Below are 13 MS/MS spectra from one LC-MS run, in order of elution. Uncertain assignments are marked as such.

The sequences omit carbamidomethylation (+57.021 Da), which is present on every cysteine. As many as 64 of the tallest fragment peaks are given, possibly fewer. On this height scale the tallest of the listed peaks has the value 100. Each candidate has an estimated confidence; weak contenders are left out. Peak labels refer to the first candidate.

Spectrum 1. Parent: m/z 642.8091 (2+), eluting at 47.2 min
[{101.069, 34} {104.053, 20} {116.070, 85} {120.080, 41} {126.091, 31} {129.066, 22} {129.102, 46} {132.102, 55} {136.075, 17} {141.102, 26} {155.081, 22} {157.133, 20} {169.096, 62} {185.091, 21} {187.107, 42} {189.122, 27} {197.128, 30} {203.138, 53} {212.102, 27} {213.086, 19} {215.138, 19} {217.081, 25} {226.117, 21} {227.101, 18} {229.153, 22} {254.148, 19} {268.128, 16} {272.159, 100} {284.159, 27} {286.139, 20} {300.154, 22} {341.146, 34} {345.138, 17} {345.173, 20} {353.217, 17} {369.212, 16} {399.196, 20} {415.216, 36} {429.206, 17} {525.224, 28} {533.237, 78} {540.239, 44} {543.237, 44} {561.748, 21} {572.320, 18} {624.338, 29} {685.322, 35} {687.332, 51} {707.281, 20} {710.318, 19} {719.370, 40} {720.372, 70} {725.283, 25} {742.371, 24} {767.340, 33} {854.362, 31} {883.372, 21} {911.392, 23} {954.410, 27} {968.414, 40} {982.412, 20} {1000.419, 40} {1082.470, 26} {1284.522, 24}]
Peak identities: y1 = 132.102, y2 = 203.138, y8 = 742.371, b2 = 129.066, b4 = 345.138, b6 = 543.237, b10 = 883.372, b11 = 954.410, b12 = 1082.470, b6-H2O = 525.224, imm Q = 101.069
Candidates, best first:
* AGESPTPAGDAQAI: 99%
Elemental formula: C53H85N15O22
Explained intensity: 17%
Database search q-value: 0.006

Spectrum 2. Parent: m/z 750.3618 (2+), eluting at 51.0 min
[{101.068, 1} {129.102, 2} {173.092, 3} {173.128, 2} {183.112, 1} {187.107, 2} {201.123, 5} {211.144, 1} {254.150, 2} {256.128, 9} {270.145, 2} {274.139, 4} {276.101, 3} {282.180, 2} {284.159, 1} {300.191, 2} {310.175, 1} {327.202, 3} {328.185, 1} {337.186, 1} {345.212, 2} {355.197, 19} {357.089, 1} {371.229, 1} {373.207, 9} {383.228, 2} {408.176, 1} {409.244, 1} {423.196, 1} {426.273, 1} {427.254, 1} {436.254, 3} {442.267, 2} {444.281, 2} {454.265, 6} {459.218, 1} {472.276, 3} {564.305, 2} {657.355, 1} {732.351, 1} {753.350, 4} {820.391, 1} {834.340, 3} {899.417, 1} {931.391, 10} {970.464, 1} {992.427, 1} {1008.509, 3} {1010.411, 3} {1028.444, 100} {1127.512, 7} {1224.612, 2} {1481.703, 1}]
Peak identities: y2 = 276.101, y7 = 834.340, y8 = 931.391, y9 = 1028.444, y10 = 1127.512, b2 = 173.092, b3 = 274.139, b4 = 373.207, b5 = 472.276, b12 = 1224.612, b3-H2O = 256.128, b4-H2O = 355.197, b5-H2O = 454.265, a4 = 345.212, a5 = 444.281, TV-CO internal = 173.128, TV-H2O internal = 183.112, TV internal = 201.123, TVV-H2O internal = 282.180, TVV internal = 300.191, ATVV internal = 371.229
Candidates, best first:
* TATVVPPSGREEPC: 98%
Elemental formula: C62H102N18O23S
Explained intensity: 78%
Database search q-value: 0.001

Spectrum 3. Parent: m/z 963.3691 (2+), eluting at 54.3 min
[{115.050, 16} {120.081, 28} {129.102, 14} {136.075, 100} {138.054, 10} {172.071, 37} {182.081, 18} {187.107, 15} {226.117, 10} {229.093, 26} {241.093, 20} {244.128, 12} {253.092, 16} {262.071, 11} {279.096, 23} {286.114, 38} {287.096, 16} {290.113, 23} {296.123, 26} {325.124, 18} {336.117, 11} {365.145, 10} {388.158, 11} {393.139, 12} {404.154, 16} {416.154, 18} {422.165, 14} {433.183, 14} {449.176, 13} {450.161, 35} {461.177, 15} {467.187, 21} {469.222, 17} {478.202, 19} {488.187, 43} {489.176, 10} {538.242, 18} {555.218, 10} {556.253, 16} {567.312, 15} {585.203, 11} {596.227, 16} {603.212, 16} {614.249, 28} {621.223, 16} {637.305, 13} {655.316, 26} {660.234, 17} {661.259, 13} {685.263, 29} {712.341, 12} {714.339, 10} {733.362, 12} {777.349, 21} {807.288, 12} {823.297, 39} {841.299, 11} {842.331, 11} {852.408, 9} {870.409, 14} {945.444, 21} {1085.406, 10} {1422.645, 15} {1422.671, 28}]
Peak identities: y1 = 182.081, y2 = 296.123, y5 = 467.187, y6 = 614.249, y9 = 842.331, b2 = 115.050, b3 = 172.071, b4 = 229.093, b5 = 286.114, b8 = 621.223, b10 = 841.299, y2-NH3 = 279.096, y3-NH3 = 336.117, y4-NH3 = 393.139, y5-NH3 = 450.161, b6-H2O = 325.124, b7-H2O = 488.187, b8-H2O = 603.212, b9-H2O = 660.234, b10-H2O = 823.297, imm F = 120.081, imm Y = 136.075
Candidates, best first:
* GGGGGGYDGYNEGGNFGGGNY: 99%
Elemental formula: C81H104N24O32
Explained intensity: 48%
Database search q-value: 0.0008

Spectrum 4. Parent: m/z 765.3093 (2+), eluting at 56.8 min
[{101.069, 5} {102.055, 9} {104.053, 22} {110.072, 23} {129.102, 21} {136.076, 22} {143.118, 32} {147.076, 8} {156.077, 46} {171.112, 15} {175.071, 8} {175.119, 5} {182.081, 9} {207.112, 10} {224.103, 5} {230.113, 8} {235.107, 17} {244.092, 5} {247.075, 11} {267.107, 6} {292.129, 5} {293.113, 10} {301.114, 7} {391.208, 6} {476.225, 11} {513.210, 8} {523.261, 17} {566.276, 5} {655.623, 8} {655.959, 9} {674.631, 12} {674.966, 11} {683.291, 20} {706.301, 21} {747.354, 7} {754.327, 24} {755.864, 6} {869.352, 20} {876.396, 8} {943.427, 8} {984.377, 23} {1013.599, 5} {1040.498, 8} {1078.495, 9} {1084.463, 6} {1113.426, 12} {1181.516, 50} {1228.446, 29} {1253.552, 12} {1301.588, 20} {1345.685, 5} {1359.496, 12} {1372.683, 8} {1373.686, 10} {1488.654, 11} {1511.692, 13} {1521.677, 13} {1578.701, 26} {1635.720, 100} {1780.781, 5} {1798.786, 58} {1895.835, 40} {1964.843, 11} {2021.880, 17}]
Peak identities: y1 = 182.081, y4 = 523.261, y5 = 683.291, y6 = 754.327, y7 = 869.352, y8 = 984.377, y9 = 1113.426, y10 = 1228.446, y11 = 1359.496, b2 = 171.112, y2-H2O = 292.129, y2-NH3 = 293.113, a2 = 143.118, imm Q = 101.069, imm E = 102.055, imm M = 104.053, imm Y = 136.076
Candidates, best first:
* GIMDEDDACGRQY: 90%
Elemental formula: C60H92N18O25S2
Explained intensity: 28%
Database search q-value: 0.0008

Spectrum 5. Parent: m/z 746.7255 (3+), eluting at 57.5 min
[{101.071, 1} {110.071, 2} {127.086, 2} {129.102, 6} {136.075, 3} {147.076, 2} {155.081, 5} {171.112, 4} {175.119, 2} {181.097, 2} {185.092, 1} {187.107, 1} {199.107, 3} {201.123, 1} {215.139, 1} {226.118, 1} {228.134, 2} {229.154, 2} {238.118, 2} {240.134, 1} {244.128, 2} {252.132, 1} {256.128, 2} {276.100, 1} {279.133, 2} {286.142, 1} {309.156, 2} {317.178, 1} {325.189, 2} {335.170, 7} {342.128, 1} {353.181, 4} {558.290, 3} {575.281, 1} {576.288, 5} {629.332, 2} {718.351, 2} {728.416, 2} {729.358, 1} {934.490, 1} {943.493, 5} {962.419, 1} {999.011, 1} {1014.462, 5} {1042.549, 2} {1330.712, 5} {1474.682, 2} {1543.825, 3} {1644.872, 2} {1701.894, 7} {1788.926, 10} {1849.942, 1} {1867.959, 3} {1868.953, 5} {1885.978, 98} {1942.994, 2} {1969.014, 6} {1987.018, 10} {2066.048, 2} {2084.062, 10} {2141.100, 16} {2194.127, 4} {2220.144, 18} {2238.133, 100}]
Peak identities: y1 = 175.119, y14 = 1330.712, y16 = 1543.825, y17 = 1644.872, y18 = 1701.894, y19 = 1788.926, y20 = 1885.978, y20++ = 943.493, y21 = 1987.018, y22 = 2084.062, y22++ = 1042.549, y23 = 2141.100, b2 = 155.081, b3 = 252.132, b4 = 353.181, y20-H2O = 1867.959, y20-NH3 = 1868.953, y20-H2O++ = 934.490, y21-H2O = 1969.014, b4-H2O = 335.170, a2 = 127.086, a4 = 325.189, AV internal = 171.112, PT-H2O internal = 181.097, PS internal = 185.092, PT internal = 199.107, VGS-H2O internal = 226.118, GPT-H2O internal = 238.118, VGS internal = 244.128, GPT internal = 256.128
Candidates, best first:
* PGPTPSGTNVGSSGRSPSKAVAAR: 90%
Elemental formula: C92H156N32O33
Explained intensity: 55%
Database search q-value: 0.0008

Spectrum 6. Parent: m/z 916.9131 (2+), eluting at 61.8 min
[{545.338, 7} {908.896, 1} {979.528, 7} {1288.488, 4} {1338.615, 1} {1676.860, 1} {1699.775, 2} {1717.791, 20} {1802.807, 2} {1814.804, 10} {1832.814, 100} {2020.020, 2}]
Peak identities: y5 = 545.338, y8 = 979.528, y16 = 1717.791, b12 = 1288.488, y12-NH3 = 1338.615, y16-H2O = 1699.775, p = 1832.814
Candidates, best first:
* DSSSTSSSDRYDSLLGR: 60%

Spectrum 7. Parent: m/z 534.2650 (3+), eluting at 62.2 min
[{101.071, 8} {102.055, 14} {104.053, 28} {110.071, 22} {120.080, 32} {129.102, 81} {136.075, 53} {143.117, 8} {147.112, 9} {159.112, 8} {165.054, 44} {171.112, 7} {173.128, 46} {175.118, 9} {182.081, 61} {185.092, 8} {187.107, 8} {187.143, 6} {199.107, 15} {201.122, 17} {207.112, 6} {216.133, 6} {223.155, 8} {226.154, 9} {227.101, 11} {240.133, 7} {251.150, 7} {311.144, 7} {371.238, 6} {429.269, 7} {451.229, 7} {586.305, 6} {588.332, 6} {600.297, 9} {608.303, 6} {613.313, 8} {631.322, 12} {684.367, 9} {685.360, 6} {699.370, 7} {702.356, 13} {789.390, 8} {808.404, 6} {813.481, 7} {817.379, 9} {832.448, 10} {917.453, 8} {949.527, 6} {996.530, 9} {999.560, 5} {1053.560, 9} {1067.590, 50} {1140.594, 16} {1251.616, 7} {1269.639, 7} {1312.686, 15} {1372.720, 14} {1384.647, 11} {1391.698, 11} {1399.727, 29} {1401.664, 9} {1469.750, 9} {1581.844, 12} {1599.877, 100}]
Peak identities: y1 = 182.081, y14 = 1469.750, b6 = 631.322, b7 = 702.356, b8 = 789.390, b9 = 917.453, b6-H2O = 613.313, b12-H2O++ = 608.303, imm Q = 101.071, imm M = 104.053, imm Y = 136.075
Candidates, best first:
* MGTNKVASQKGMSVY: 90%
Elemental formula: C67H113N19O22S2
Explained intensity: 21%
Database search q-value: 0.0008

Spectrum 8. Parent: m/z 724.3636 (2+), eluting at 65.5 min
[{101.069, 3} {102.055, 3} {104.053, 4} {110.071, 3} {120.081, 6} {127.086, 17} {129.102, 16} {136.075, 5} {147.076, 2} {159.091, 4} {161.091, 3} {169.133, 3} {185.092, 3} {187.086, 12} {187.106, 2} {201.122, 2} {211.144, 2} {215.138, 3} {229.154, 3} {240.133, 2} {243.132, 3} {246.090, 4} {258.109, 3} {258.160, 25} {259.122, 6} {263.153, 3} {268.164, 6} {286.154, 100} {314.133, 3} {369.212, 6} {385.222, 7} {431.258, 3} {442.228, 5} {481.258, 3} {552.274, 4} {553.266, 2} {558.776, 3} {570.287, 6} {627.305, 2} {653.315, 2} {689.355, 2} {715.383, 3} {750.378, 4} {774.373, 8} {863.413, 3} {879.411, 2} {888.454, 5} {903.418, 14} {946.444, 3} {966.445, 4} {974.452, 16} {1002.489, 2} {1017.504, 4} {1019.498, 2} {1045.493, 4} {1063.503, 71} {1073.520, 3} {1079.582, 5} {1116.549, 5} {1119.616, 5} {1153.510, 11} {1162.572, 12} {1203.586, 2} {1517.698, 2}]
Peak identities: y2 = 161.091, y7 = 750.378, y8 = 879.411, y9 = 966.445, y10 = 1063.503, y11 = 1162.572, b2 = 286.154, b3 = 385.222, y10-H2O = 1045.493, a2 = 258.160, PS internal = 185.092, PSE internal = 314.133, PSEK internal = 442.228, PSEKQ internal = 570.287, PSEKQG internal = 627.305, imm Q = 101.069, imm E = 102.055, imm F = 120.081, imm W = 159.091
Candidates, best first:
* VWVPSEKQGFEAA: 99%
Elemental formula: C67H98N16O20
Explained intensity: 55%
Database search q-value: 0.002
Further peaks fit a co-eluting peptide: MNSPMAQADWVAK [z=2] - b2 = 246.090, y6 = 689.355, y8 = 888.454, y9 = 1019.498, y10 = 1116.549, y11 = 1203.586

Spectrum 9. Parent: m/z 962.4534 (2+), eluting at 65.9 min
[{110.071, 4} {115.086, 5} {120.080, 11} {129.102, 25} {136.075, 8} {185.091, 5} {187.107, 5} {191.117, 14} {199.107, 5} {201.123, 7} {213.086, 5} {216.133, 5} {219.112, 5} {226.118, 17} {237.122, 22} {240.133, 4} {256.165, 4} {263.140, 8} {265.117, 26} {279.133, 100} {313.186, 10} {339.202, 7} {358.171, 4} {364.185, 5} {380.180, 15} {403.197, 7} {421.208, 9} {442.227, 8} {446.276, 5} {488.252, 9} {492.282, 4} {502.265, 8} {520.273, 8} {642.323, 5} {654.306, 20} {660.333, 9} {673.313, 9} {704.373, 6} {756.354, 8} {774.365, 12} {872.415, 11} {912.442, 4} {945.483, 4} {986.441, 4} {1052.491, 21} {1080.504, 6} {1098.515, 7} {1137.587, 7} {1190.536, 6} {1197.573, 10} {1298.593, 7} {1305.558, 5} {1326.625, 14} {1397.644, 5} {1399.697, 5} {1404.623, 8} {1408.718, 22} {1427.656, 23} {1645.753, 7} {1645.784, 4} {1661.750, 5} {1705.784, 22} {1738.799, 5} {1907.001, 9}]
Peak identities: y2 = 263.140, y4 = 488.252, y11 = 1190.536, y12 = 1305.558, y13 = 1404.623, b2 = 265.117, b3 = 364.185, b4 = 421.208, b5 = 520.273, b16 = 1661.750, b4-H2O = 403.197, b5-H2O = 502.265, a2 = 237.122, a5 = 492.282, imm Y = 136.075
Candidates, best first:
* TYVGVVDGEKEGDSPQLM: 90%
Elemental formula: C82H130N20O31S
Explained intensity: 20%
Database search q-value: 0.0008

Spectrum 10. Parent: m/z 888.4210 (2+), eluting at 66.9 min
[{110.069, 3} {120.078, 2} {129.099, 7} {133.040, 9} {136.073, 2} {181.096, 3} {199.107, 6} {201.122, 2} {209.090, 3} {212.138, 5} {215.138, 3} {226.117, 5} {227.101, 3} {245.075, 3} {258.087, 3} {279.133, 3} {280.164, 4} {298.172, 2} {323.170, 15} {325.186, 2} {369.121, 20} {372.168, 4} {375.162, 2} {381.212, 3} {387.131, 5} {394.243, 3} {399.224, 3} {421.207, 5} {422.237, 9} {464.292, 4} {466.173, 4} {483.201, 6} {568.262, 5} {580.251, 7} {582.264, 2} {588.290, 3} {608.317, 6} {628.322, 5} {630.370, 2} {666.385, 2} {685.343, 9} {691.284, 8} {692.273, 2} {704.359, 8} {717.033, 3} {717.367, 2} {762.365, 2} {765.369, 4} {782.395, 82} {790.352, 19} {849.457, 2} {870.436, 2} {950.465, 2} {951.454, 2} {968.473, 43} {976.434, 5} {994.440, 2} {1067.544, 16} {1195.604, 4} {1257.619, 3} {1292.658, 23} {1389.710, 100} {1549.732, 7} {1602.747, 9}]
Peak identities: y2 = 215.138, y5 = 628.322, y6 = 685.343, y7 = 782.395, y8 = 968.473, y9 = 1067.544, y10 = 1195.604, y11 = 1292.658, y12 = 1389.710, y13 = 1549.732, b2 = 227.101, b3 = 387.131, b8 = 994.440, y7-NH3 = 765.369, y8-NH3 = 951.454, b2-H2O = 209.090, b3-H2O = 369.121, b4-H2O = 466.173, b6-H2O = 691.284, b6-NH3 = 692.273, b7-H2O = 790.352, b8-H2O = 976.434, a2 = 199.107, PQ internal = 226.117, PC internal = 258.087, PPQ internal = 323.170, PQV internal = 325.186, PPQV internal = 422.237, CPPQ internal = 483.201, PGPCR internal = 568.262, PCPPQ internal = 580.251, PPQVW internal = 608.317
Candidates, best first:
* EPCPPQVWPGPCRPV: 99%
Elemental formula: C79H118N22O21S2
Explained intensity: 79%
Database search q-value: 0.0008

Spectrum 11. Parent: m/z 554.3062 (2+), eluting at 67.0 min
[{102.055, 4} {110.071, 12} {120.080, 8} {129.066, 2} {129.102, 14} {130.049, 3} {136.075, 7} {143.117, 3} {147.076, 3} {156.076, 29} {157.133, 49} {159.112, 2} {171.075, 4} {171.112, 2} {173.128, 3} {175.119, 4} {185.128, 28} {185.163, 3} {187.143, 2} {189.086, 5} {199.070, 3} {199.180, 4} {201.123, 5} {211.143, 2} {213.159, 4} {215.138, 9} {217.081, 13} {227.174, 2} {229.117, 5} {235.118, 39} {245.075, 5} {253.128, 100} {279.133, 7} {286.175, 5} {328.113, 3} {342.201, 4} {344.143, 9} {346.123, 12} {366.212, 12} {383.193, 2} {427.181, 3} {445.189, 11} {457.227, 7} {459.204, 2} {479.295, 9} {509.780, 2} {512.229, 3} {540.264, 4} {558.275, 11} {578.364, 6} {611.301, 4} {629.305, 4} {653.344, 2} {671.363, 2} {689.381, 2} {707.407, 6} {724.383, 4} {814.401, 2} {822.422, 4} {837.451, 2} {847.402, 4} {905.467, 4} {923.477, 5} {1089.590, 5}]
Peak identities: y1 = 156.076, y2 = 253.128, y3 = 366.212, y4 = 479.295, y5 = 578.364, y6 = 707.407, y8 = 923.477, b2 = 185.128, b3 = 286.175, b6 = 629.305, y2-H2O = 235.118, y8-H2O = 905.467, y9-H2O++ = 509.780, b4-H2O = 383.193, b5-H2O = 512.229, b6-H2O = 611.301, b7-H2O = 724.383, a2 = 157.133, VI-CO internal = 185.163, LT-CO internal = 187.143, TD-CO internal = 189.086, TD-H2O internal = 199.070, II-CO internal = 199.180, EV-CO internal = 201.123, IP internal = 211.143, VI internal = 213.159, LT internal = 215.138, TD internal = 217.081, II internal = 227.174, EV internal = 229.117, DE internal = 245.075, TDE-H2O internal = 328.113, EVI internal = 342.201, DEV internal = 344.143, TDE internal = 346.123, TDEV internal = 445.189, DEVI internal = 457.227, LTDE internal = 459.204, imm E = 102.055, imm H = 110.071
Candidates, best first:
* ALTDEVIIPH: 99%
Elemental formula: C50H82N12O16
Explained intensity: 80%
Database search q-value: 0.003

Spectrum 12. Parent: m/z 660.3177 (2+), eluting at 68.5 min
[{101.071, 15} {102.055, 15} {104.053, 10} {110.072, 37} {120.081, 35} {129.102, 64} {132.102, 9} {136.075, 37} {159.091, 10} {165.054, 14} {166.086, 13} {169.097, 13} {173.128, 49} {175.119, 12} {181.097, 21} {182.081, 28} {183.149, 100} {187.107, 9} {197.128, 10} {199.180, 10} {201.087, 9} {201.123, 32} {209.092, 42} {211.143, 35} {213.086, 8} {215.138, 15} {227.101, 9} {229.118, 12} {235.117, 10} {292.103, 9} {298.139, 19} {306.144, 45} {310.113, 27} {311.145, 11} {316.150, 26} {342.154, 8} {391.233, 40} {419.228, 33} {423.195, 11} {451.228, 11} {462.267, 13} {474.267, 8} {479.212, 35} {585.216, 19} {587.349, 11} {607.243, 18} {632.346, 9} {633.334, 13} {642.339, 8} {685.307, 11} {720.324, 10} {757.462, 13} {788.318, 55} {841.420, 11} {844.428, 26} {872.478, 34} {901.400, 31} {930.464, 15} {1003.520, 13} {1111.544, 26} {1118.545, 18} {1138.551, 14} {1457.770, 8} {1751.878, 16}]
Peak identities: y1 = 182.081, y4 = 479.212, y7 = 788.318, y8 = 901.400, y10 = 1111.544, b2 = 209.092, b3 = 306.144, b4 = 419.228, b8 = 841.420, b11 = 1138.551, a2 = 181.097, a4 = 391.233, PAE internal = 298.139, GDH internal = 310.113, LGDH internal = 423.195, PLLGDH internal = 633.334, imm Q = 101.071, imm E = 102.055, imm H = 110.072, imm Y = 136.075
Candidates, best first:
* [-17.0265]-QPPLLGDHPAEY: 99%
Elemental formula: C61H86N14O19
Explained intensity: 41%
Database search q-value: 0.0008

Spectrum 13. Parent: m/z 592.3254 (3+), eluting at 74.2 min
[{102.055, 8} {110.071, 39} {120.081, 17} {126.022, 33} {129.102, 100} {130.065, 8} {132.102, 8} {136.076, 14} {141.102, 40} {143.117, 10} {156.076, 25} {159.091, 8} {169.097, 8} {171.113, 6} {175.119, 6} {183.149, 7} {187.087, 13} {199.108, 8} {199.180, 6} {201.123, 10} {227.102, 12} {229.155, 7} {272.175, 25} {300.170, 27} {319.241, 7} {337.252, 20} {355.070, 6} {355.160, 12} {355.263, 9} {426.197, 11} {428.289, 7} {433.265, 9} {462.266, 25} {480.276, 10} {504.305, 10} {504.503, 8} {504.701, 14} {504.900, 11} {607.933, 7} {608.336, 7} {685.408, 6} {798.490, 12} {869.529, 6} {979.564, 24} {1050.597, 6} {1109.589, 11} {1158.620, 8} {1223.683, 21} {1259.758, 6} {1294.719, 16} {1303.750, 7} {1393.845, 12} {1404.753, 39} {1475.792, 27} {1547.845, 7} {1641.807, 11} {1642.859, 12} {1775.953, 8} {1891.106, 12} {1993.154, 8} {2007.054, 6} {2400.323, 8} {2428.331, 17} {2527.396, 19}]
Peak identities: y8 = 979.564, y9 = 1050.597, y12 = 1404.753, y13 = 1475.792, b2 = 300.170, a2 = 272.175, imm E = 102.055, imm Y = 136.076, imm W = 159.091
Candidates, best first:
* LWAPEQAPLKSKMIY: 90%
Elemental formula: C84H131N19O21S
Explained intensity: 19%
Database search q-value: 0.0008

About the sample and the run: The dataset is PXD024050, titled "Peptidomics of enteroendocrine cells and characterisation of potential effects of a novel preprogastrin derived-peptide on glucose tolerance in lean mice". Sample source (organism): Mus musculus. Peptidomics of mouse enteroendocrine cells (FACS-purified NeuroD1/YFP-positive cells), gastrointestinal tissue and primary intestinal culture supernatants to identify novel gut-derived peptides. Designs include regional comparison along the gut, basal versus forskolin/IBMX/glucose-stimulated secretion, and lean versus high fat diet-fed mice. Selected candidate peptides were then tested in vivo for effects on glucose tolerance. Protease digestion: not performed. The instrument used was Q Exactive.